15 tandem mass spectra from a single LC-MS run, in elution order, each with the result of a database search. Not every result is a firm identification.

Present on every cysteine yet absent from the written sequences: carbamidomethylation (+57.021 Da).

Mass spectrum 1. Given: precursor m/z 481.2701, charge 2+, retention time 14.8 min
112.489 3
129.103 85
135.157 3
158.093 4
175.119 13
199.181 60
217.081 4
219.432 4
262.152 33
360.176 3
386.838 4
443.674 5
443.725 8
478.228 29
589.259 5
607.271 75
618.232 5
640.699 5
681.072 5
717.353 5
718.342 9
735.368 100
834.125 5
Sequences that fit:
1. LIKESESR 0.95
Calculated mass: 960.5240 Da; Mass error: +1.7 ppm; Bonds covered: 5 of 7
Annotation: 158.093 (y1-NH3), 175.119 (y1), 199.181 (a2), 262.152 (y2), 478.228 (y4), 589.259 (y5-H2O), 607.271 (y5), 717.353 (y6-H2O), 718.342 (y6-NH3), 735.368 (y6)

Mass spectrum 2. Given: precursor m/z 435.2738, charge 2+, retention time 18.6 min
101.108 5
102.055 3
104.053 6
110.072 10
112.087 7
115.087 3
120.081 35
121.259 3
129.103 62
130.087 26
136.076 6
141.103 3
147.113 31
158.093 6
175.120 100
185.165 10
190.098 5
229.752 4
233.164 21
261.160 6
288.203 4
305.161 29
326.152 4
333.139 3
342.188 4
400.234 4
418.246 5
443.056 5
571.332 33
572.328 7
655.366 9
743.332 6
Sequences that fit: none found

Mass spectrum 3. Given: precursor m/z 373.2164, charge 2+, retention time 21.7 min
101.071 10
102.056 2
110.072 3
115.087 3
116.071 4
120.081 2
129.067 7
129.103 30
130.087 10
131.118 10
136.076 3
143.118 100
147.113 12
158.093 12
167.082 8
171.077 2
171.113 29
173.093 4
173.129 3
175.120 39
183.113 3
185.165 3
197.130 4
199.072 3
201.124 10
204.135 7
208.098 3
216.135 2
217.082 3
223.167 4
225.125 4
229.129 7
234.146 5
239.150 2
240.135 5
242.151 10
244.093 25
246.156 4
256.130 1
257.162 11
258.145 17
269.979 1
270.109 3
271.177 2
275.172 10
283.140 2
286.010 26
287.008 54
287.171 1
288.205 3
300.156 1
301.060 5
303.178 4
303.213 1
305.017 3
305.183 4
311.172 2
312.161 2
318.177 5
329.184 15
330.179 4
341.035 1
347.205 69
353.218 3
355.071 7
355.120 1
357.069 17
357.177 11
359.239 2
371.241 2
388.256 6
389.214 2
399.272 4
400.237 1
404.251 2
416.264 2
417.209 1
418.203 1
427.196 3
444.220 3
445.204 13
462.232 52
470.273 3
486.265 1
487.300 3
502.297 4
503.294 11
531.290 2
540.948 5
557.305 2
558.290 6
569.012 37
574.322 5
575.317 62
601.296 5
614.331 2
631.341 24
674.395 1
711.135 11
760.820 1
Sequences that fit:
1. AVSELAR 0.90
Calculated mass: 744.4130 Da; Mass error: +7.0 ppm; Bonds covered: 5 of 6
Annotation: 102.056 (E immonium), 143.118 (a2), 158.093 (y1-NH3), 171.113 (b2), 175.120 (y1), 229.129 (y2-NH3), 240.135 (b3-H2O), 246.156 (y2), 258.145 (b3), 329.184 (y6-NH3^2), 359.239 (y3), 470.273 (y4-H2O), 557.305 (y5-H2O), 558.290 (y5-NH3), 575.317 (y5)
Probable second peptide in the scan: IGADIQK, 2+, precursor 372.72. Ions: 147.113 (y1), 242.151 (b3), 275.172 (y2), 357.177 (b4), 388.256 (y3), 574.322 (y5), 631.341 (y6)

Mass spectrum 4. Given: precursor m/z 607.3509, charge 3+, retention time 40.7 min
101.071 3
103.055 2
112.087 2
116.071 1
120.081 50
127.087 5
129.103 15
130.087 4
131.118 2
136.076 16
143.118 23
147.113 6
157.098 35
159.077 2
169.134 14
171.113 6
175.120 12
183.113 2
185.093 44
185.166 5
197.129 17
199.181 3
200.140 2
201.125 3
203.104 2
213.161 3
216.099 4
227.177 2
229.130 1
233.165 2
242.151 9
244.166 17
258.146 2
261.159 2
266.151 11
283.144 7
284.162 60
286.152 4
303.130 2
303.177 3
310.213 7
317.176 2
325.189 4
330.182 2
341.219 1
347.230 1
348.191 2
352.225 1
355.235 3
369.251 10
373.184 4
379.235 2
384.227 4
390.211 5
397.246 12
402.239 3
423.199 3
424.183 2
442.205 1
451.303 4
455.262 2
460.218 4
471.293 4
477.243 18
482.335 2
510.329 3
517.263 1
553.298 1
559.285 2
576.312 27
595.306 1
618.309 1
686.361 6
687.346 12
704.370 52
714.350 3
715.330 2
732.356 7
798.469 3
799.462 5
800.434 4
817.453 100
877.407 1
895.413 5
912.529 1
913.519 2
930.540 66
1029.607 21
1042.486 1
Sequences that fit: no reliable match
A peptide near this m/z would explain some peaks: SPVILQVSSGAR, 2+, precursor 607.35. Ions: 175.120 (y1), 185.093 (b2), 284.162 (b3), 303.177 (y3), 390.211 (y4), 397.246 (b4), 477.243 (y5), 510.329 (b5), 576.312 (y6), 704.370 (y7), 817.453 (y8), 930.540 (y9), 1029.607 (y10)

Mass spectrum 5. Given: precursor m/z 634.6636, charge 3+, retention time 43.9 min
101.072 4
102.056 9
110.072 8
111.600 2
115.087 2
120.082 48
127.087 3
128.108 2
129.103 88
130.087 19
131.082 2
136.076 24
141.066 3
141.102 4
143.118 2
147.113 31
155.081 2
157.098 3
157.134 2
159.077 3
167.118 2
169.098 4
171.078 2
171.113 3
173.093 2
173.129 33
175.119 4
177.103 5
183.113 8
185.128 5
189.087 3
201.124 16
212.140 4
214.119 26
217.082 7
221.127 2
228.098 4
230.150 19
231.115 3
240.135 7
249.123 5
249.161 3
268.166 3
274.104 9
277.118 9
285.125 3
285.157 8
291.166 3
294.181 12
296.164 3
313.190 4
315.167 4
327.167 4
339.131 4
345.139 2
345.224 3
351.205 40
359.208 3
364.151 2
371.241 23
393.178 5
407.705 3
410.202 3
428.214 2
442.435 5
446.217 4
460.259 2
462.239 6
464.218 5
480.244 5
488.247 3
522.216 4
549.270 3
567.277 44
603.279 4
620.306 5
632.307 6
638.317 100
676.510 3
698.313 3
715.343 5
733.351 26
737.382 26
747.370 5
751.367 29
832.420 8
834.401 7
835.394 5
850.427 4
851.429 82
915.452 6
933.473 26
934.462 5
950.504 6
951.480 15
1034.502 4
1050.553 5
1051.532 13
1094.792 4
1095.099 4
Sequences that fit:
1. TKFESGTVTVNVASEGFK via the M+1 peak 0.90
Calculated mass: 1899.9578 Da; Bonds covered: 12 of 17
Annotation: 102.056 (E immonium), 120.082 (F immonium), 129.103 (y1-H2O), 130.087 (y1-NH3), 131.082 (internal GT-CO), 141.066 (internal GT-H2O), 143.118 (internal VA-CO), 147.113 (y1), 159.077 (internal GT), 171.113 (internal VA), 173.129 (internal TV-CO), 183.113 (internal TV-H2O), 189.087 (internal ES-CO), 201.124 (internal TV), 212.140 (b2-H2O), 214.119 (internal VN), 217.082 (internal ES), 230.150 (b2), 249.123 (internal FE-CO), 274.104 (internal ESG), 277.118 (internal FE), 285.157 (internal NVA), 294.181 (y2), 313.190 (internal VNV), 315.167 (internal TVN), 345.139 (internal ASEG), 351.205 (y3), 359.208 (b3-H2O), 364.151 (internal FES), 462.239 (y4-H2O), 480.244 (y4), 488.247 (b4-H2O), 549.270 (y5-H2O), 567.277 (y5), 620.306 (y6-H2O), 632.307 (b6-H2O), 638.317 (y6), 733.351 (b7-H2O), 737.382 (y7), 751.367 (b7), 832.420 (b8-H2O), 834.401 (y8-NH3), 850.427 (b8), 851.429 (y8), 933.473 (b9-H2O), 934.462 (b9-NH3), 950.504 (y9), 951.480 (b9), 1034.502 (y10-NH3), 1050.553 (b10), 1051.532 (y10)

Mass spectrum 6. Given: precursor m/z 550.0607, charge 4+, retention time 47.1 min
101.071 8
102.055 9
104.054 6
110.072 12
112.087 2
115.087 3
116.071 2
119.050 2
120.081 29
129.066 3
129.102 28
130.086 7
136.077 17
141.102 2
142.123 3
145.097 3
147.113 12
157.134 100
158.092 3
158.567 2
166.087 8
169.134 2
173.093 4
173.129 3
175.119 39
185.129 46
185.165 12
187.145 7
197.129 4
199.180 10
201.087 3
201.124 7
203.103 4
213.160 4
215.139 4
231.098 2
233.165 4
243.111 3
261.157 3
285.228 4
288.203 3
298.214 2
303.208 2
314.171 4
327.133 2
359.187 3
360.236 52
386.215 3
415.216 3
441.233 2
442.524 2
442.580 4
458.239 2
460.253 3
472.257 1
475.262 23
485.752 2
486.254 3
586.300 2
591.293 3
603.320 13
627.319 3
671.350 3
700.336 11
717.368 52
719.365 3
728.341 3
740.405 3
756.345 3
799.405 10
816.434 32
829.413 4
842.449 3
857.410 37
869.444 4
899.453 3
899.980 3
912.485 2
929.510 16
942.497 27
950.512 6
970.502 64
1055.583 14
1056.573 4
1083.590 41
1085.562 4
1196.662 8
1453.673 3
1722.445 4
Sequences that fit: no confident match
A peptide near this m/z would explain some peaks: ALITEGLRGDGAILVNQDGKR, 4+, precursor 549.81. Ions: 175.119 (y1), 185.129 (b2), 298.214 (b3), 360.236 (y3), 475.262 (y4), 603.320 (y5), 717.368 (y6), 816.434 (y7), 929.510 (y8)

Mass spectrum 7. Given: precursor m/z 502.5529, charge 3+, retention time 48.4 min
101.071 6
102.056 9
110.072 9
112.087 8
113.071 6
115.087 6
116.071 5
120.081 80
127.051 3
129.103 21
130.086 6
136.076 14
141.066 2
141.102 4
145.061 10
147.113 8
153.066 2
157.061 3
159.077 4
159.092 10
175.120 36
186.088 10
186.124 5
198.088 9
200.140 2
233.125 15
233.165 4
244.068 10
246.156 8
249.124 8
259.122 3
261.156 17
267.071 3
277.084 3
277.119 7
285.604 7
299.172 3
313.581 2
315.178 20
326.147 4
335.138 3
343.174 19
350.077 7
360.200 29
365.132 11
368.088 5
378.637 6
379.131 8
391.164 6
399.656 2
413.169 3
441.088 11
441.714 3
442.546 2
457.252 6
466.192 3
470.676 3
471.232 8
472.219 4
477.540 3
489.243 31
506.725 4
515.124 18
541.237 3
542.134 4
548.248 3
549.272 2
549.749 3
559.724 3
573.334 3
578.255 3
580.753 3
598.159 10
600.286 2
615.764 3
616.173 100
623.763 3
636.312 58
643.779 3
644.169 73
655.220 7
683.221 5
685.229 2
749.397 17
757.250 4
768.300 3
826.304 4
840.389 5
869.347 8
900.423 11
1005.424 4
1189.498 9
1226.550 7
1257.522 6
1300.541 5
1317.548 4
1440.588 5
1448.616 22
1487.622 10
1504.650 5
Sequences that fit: no confident match

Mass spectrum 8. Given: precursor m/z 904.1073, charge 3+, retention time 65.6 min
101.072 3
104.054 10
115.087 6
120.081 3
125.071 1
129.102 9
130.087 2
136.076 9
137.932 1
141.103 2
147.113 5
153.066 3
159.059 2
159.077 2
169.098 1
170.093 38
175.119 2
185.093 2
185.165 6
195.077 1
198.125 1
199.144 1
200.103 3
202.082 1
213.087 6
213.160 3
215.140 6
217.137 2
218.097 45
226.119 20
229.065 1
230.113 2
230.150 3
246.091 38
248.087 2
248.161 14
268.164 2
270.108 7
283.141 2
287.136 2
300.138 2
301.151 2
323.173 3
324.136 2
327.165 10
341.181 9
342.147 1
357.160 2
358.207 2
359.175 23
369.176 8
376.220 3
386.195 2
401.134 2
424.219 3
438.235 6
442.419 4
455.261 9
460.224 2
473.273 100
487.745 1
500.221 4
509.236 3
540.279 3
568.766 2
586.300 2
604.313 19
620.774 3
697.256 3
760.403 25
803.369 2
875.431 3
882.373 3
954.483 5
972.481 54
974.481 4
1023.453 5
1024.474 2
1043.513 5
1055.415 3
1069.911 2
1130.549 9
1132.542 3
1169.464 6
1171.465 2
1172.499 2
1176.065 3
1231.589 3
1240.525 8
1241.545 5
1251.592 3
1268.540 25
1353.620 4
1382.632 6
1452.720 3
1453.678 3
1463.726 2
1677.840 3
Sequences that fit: no reliable match

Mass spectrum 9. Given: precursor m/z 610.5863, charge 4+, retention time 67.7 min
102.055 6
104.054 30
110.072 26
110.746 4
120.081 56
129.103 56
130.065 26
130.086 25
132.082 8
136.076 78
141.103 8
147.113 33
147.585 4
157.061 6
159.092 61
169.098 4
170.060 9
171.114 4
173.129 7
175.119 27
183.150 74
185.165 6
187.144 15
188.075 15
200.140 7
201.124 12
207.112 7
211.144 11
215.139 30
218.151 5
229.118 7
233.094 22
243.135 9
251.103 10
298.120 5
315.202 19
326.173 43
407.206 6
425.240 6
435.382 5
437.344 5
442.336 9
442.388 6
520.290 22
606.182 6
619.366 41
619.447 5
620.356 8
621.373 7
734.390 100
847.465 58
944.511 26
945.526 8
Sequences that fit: no peptide assigned

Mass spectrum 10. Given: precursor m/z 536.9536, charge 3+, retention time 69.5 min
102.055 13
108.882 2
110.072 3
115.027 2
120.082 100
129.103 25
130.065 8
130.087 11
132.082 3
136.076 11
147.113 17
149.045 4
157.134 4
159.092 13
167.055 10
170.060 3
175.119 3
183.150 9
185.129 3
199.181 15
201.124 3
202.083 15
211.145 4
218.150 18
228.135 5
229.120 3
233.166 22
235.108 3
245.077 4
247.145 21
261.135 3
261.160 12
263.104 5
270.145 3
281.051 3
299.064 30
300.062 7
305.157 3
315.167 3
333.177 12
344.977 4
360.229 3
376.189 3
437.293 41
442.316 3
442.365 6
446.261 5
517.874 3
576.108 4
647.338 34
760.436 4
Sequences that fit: not identified

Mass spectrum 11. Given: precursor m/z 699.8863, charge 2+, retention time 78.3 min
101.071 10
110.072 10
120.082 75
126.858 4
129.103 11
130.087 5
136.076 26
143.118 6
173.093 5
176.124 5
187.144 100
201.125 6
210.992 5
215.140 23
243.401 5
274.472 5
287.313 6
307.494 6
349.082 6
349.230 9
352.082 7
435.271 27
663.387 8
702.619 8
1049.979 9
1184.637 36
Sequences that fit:
1. TLSSSFLIDFLR 0.40
Annotation: 120.082 (F immonium), 187.144 (a2), 201.125 (internal LS), 215.140 (b2), 435.271 (y3), 663.387 (y5), 1184.637 (y10)

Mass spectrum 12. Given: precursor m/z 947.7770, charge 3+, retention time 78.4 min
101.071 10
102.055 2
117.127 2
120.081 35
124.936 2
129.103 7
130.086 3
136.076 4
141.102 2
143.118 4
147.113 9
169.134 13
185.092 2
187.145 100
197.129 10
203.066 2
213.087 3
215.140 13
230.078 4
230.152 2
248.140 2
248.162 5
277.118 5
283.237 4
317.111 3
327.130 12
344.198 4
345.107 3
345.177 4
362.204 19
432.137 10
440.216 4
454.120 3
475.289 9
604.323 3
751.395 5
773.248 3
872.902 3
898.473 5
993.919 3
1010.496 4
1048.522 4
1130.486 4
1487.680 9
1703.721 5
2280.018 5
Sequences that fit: unidentified

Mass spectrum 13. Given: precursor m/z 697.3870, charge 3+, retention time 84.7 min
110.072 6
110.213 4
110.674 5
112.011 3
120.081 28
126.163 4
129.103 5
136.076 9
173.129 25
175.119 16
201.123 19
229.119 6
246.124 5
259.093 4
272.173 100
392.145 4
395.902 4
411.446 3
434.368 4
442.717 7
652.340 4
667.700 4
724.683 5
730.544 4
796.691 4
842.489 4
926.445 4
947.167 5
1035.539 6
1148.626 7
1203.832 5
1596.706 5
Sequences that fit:
1. SIVEEIIHNAVSAALRDPR 0.55
Annotation: 110.072 (H immonium), 173.129 (a2), 175.119 (y1), 201.123 (b2), 229.119 (internal VE), 259.093 (internal EE), 272.173 (y2), 1035.539 (b9)

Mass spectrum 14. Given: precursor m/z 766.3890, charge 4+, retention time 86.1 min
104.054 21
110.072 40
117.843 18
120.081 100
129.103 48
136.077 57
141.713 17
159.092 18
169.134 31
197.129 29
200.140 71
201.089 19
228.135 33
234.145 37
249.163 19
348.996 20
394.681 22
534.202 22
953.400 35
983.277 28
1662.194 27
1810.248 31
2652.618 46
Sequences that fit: no peptide assigned

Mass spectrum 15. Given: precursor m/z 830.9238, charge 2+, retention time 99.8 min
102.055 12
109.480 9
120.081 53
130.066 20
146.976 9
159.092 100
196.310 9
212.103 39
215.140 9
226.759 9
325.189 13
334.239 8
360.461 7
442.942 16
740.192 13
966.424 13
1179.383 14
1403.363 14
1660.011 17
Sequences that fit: unidentified

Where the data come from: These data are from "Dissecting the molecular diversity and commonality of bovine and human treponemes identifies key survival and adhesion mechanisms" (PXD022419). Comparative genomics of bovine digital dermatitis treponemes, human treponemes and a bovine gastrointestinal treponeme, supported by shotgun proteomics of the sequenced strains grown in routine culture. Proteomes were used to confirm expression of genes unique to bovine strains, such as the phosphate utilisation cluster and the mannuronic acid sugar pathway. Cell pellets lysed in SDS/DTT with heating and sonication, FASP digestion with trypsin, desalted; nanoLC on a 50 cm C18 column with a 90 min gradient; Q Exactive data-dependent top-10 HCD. enzyme=trypsin. Mass spectrometer: Q Exactive.